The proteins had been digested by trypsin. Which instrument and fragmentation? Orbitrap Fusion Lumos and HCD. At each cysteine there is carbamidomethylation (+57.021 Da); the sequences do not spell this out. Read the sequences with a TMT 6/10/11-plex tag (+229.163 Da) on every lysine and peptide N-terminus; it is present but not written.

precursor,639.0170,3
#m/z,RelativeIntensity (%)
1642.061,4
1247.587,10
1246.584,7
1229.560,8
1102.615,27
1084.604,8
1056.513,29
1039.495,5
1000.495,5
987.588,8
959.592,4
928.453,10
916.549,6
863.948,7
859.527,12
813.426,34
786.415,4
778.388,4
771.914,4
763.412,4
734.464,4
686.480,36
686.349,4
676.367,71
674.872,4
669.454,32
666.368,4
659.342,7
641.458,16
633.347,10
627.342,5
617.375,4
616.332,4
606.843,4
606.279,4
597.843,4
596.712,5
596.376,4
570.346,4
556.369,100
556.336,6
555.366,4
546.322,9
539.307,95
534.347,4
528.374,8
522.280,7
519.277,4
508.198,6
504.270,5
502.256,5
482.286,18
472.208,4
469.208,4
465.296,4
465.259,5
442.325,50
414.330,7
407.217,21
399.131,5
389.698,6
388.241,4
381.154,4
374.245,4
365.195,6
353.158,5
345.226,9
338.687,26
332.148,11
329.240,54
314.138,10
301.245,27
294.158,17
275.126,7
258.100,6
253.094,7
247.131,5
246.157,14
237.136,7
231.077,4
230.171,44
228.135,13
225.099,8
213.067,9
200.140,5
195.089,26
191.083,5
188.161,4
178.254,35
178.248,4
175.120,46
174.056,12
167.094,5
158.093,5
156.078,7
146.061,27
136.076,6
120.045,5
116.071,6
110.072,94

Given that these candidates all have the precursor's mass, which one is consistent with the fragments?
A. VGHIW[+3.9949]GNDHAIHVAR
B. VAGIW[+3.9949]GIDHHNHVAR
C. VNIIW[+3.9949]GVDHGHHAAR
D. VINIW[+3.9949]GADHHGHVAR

The answer is D, VINIW[+3.9949]GADHHGHVAR.

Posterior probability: 0.90
Annotation:
mz,ion
110.07,imm. H
158.09,y1-NH3
167.09,internal HG-CO
175.12,y1
195.09,internal HG
200.14,internal IN-CO
225.10,internal DH-CO
228.14,internal IN
230.17,intact tag
237.14,internal HV
246.16,y2
247.13,internal HH-CO
253.09,internal DH
275.13,internal HH
294.16,internal GHV
301.25,a1
329.24,b1
332.15,internal HHG
338.69,y6++
345.23,y3
365.20,internal GHVA
381.15,internal GADH
407.22,y7++
414.33,a2
442.33,b2
465.26,y4-NH3
469.21,internal HHGH
482.29,y4
522.28,y5-NH3
528.37,a3
539.31,y5
556.37,b3
641.46,a4
659.34,y6-NH3
669.45,b4
676.37,y6
813.43,y7
859.53,b5
916.55,b6
928.45,y8
959.59,a7
987.59,b7
1039.50,y10-NH3
1056.51,y10
1084.60,b8-H2O
1102.62,b8
1229.56,y11-NH3
1246.58,y11
1247.59,y11 13C